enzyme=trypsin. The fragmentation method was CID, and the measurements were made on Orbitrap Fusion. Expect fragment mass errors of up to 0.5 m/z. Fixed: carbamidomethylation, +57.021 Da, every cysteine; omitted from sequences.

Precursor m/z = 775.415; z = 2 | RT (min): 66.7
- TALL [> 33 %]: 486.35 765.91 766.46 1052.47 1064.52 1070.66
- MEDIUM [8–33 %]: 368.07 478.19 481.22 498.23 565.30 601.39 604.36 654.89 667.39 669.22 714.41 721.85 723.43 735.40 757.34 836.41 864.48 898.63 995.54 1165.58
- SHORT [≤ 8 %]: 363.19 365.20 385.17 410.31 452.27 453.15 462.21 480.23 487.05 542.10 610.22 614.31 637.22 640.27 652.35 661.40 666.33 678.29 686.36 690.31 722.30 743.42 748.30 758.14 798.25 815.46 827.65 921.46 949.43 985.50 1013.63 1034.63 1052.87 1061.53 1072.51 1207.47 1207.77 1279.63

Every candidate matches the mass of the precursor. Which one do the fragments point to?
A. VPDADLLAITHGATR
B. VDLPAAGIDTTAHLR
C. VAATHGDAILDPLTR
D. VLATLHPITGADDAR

Answer: C
For the b and y ions, the match counts are 2 for A, 0 for B, 17 for C and 7 for D.

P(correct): 0.99
Interpreted peaks: y4 = 486.35 | b11 = 1064.52 | p-H2O++ = 766.46 | y10 = 1070.66 | y6 = 714.41 | y11++ = 604.36 | y9-H2O = 995.54 | y8 = 898.63 | y5 = 601.39 | b8 = 723.43 | b9 = 836.41 | y12++ = 654.89 | b10 = 949.43 | b5 = 480.23 | b7 = 652.35 | y9 = 1013.63 | a5 = 452.27 | y11 = 1207.77 | y7 = 827.65 | b5-H2O = 462.21